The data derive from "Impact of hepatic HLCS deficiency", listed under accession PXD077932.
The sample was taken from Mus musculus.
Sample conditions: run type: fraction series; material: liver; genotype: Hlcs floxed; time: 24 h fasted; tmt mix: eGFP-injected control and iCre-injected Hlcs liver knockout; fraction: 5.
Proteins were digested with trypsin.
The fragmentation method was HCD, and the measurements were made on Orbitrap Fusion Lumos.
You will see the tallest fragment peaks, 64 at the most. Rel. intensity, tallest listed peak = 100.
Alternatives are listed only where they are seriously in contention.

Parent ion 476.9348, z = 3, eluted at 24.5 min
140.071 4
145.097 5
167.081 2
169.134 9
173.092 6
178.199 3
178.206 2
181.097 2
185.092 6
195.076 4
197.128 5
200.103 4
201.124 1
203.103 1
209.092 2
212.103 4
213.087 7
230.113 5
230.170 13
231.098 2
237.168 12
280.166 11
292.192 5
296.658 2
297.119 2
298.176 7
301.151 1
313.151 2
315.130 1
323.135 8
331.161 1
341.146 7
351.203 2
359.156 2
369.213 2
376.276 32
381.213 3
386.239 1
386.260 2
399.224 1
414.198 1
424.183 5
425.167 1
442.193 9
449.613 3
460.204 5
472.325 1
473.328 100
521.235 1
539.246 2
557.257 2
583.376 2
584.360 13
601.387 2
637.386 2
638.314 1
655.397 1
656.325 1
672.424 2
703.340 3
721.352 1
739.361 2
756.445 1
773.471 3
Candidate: ETQTPVTAQPK(tmt)
Est. probability: 0.99
Formula: C59[13C]4H106N15[15N]O21 | Mass error: +0.2 ppm | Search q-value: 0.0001 | Measured neutral mass: 1427.783 Da | Order not fixed by the main ion series: E1-T2
Ions assigned: y1 at 376.276, y2 at 473.328, y2++ at 237.168, y3 at 601.387, y4 at 672.424, y5 at 773.471, b2 at 231.098, b3 at 359.156, b4 at 460.204, b5 at 557.257, b6 at 656.325, y3-H2O at 583.376, y3-NH3 at 584.360, y4-NH3 at 655.397, y5-NH3 at 756.445, b2-H2O at 213.087, b3-H2O at 341.146, b4-H2O at 442.193, b5-H2O at 539.246, b6-H2O at 638.314, b7-H2O at 739.361, a2 at 203.103, a3 at 331.161, int TA-CO at 145.097, int PV-CO at 169.134, int TA at 173.092, int PV at 197.128, int AQ at 200.103, int VT at 201.124, int TQ-H2O at 212.103, int TQ at 230.113, int TPV-H2O at 280.166, int TPV at 298.176, int TAQ at 301.151, int PVTA at 369.213, int TPVT at 399.224, whole tag at 230.170